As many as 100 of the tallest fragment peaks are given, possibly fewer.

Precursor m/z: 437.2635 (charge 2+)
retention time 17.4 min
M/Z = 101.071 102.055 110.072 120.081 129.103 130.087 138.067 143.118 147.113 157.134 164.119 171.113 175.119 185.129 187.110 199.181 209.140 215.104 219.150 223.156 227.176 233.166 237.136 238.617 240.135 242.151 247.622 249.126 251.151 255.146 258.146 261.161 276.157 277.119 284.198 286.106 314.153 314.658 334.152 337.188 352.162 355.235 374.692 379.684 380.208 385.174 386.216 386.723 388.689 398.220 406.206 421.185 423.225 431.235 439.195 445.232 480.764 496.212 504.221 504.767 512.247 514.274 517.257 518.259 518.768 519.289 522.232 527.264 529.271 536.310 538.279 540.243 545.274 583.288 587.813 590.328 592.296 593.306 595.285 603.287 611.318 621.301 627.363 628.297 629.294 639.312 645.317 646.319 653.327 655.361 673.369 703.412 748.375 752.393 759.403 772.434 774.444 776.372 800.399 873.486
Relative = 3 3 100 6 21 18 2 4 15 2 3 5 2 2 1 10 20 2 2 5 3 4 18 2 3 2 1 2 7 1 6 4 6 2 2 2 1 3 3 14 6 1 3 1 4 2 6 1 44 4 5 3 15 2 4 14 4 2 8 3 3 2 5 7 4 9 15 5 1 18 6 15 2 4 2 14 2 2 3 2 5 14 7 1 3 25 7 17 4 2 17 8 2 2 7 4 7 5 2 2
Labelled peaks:
m/z 175.119: y(1)+ +R
m/z 406.206: y(4)+ +SGS
m/z 519.289: y(5)+ +L
m/z 590.328: y(6)+ +A
m/z 703.412: y(7)+ +I
m/z 774.444: y(8)+ +A
m/z 171.113: b(2)+ +VA
m/z 284.198: b(3)+ +I
m/z 355.235: b(4)+ +A
m/z 143.118: a(2)+
Sequence: VAIALSGSR (confidence 90%)
Modified residues: none
Chemical formula: C37H68N12O12
Intensity explained: 8%
Backbone bonds with an ion: 6 of 8
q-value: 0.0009
Measured neutral mass: 872.512 Da
Residues whose order the peaks leave open: S6-S8
Apparently also in the isolation window: HVDSTVHLFEK (3+, m/z 437.90): y(1)+ 147.113, b(2)+ 237.136, y(2)+ 276.157, b(3)+ 352.162, y(3)+ 423.225, b(4)+ 439.195, y(4)+ 536.310, b(5)+ 540.243, b(6)+ 639.312, y(5)+ 673.369, y(6)+ 772.434, b(7)+ 776.372, y(7)+ 873.486

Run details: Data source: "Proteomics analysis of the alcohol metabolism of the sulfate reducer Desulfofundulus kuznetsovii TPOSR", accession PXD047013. Sampled organism(s): Desulfofundulus sp. TPOSR. Sample conditions: strain: TPOSR (DSM 110707); genome: GCF_011393055.1; material: cells; treatment: lactate (20 mM) as electron donor; time: mid-exponential phase. Cleavage enzyme: trypsin. Fragment spectra were generated by HCD and measured on Orbitrap Exploris 480.